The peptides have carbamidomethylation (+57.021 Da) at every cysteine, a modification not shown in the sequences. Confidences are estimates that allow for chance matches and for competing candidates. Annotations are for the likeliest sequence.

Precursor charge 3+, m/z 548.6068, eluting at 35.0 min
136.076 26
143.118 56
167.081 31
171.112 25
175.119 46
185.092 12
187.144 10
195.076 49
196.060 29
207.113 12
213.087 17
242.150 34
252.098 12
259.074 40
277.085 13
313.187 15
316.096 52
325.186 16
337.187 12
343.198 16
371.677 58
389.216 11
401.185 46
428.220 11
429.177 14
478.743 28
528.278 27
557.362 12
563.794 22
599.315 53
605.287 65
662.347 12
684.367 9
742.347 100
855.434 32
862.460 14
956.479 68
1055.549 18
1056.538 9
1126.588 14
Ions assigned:
| m/z | ion |
|---|---|
| 742.347 | y6 |
| 956.479 | y8 |
| 605.287 | y5 |
| 371.677 | y6++ |
| 143.118 | internal GI-CO |
| 599.315 | y11++ |
| 316.096 | b3-H2O |
| 175.119 | y1 |
| 259.074 | b2-H2O |
| 242.150 | internal GIA |
| 855.434 | y7 |
| 478.743 | y8++ |
| 528.278 | y9++ |
| 171.112 | internal GI |
| 563.794 | y10++ |
| 1055.549 | y9 |
| 213.087 | b2-CH4SO |
| 343.198 | internal AAVT |
| 313.187 | internal GIAA |
| 429.177 | b4-H2O |
| 1126.588 | y10 |
| 277.085 | b2 |
| 428.220 | y7++ |
| 389.216 | y3 |
| 684.367 | y13++ |
Top hit: EM[+15.9949]GIAAVTIHSEVDR, 0.99
Modifications: oxidation on M2
Formula: C68H114N20O25S
Calculated mass: 1642.7985 Da
Matched intensity: 74%
Source protein: Biotin carboxylase (lpg2664, Q5ZS55)
Species: Legionella pneumophila
Measured neutral mass: 1642.799 Da

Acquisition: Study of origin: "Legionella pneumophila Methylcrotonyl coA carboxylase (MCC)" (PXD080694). Organisms in this study: Legionella pneumophila subsp. pneumophila and Legionella pneumophila subsp. pneumophila str. Philadelphia 1. Protease for the digest: trypsin. Acquisition was done on Orbitrap Exploris 240.